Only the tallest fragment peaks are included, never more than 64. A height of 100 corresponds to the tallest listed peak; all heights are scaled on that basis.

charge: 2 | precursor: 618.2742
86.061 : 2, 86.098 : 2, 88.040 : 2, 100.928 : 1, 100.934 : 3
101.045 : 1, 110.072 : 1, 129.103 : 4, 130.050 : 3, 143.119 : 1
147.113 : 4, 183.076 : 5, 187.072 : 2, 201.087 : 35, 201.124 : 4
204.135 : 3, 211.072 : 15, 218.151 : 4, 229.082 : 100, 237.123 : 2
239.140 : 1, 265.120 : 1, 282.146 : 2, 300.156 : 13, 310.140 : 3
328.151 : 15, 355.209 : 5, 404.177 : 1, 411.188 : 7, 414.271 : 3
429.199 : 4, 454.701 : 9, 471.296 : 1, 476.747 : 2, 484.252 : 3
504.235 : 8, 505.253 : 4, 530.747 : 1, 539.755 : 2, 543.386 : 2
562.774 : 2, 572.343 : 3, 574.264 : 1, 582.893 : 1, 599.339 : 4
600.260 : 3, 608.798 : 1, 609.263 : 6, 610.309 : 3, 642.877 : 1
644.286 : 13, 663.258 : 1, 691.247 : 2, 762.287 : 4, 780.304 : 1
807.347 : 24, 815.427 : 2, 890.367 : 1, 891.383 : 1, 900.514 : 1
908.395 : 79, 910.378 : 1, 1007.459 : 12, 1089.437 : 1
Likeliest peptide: (ac)-DAVTYC(cam)EHAK
Confidence: 80%
Labelled peaks:
86.061 : 2 (?), 86.098 : 2 (?), 88.040 : 2 (imm. D), 100.928 : 1 (?), 100.934 : 3 (?)
101.045 : 1 (?), 110.072 : 1 (imm. H), 129.103 : 4 (y1-H2O), 130.050 : 3 (a1), 143.119 : 1 (?)
147.113 : 4 (y1), 183.076 : 5 (?), 187.072 : 2 (?), 201.087 : 35 (a2), 201.124 : 4 (y2-NH3)
204.135 : 3 (?), 211.072 : 15 (b2-H2O), 218.151 : 4 (y2), 229.082 : 100 (b2), 237.123 : 2 (TY-CO internal)
239.140 : 1 (?), 265.120 : 1 (TY internal), 282.146 : 2 (?), 300.156 : 13 (a3), 310.140 : 3 (b3-H2O)
328.151 : 15 (b3), 355.209 : 5 (y3), 404.177 : 1 (y6++), 411.188 : 7 (b4-H2O), 414.271 : 3 (?)
429.199 : 4 (b4), 454.701 : 9 (y7++), 471.296 : 1 (?), 476.747 : 2 (?), 484.252 : 3 (y4)
504.235 : 8 (y8++), 505.253 : 4 (?), 530.747 : 1 (y9-H2O++), 539.755 : 2 (y9++), 543.386 : 2 (?)
562.774 : 2 (?), 572.343 : 3 (?), 574.264 : 1 (?), 582.893 : 1 (?), 599.339 : 4 (?)
600.260 : 3 (?), 608.798 : 1 (?), 609.263 : 6 (precursor-H2O++), 610.309 : 3 (?), 642.877 : 1 (?)
644.286 : 13 (y5), 663.258 : 1 (?), 691.247 : 2 (?), 762.287 : 4 (?), 780.304 : 1 (?)
807.347 : 24 (y6), 815.427 : 2 (?), 890.367 : 1 (?), 891.383 : 1 (?), 900.514 : 1 (?)
908.395 : 79 (y7), 910.378 : 1 (?), 1007.459 : 12 (y8), 1089.437 : 1 (b9)

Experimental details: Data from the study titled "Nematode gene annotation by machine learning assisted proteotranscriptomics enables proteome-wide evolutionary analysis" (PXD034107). The sample under study is from Caenorhabditis elegans. The sample: fraction: gel slice 7. Proteins were subjected to digestion with trypsin. Peptides were fragmented with HCD and the spectra were recorded on Q Exactive.